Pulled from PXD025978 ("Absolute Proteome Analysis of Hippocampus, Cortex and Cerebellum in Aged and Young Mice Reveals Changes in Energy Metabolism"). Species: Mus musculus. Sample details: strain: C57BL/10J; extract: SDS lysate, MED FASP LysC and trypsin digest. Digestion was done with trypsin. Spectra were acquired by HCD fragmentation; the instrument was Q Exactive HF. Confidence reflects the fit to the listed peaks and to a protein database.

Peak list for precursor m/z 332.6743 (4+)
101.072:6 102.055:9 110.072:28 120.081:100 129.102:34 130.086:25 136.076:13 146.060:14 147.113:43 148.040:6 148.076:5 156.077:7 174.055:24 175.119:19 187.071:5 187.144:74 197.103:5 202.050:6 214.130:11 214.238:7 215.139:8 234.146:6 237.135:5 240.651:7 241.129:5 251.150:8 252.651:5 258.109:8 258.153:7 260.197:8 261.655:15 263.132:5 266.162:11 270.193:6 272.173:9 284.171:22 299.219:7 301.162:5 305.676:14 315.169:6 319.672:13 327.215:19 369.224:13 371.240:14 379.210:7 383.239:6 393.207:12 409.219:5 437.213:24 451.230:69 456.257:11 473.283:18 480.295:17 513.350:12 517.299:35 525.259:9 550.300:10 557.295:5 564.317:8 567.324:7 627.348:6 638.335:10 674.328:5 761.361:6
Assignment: SRSHGIFPDPSK
Estimated confidence: 90%
Not ruled out: -
PTMs: none; Theoretical neutral mass: 1326.6680 Da; Cleavages seen: 5 of 11; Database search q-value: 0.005; Protein match: Protein piccolo (Pclo, Q9QYX7); Species: Mus musculus; Observed mass: 1326.668 Da
Fragment assignments: immonium H = 110.072 | immonium F = 120.081 | y1-H2O = 129.102 | y1-NH3 = 130.086 | y1 = 147.113 | y2 = 234.146 | b5²⁺ = 263.132 | b6²⁺ = 319.672 | b7²⁺ = 393.207 | b5 = 525.259 | b6 = 638.335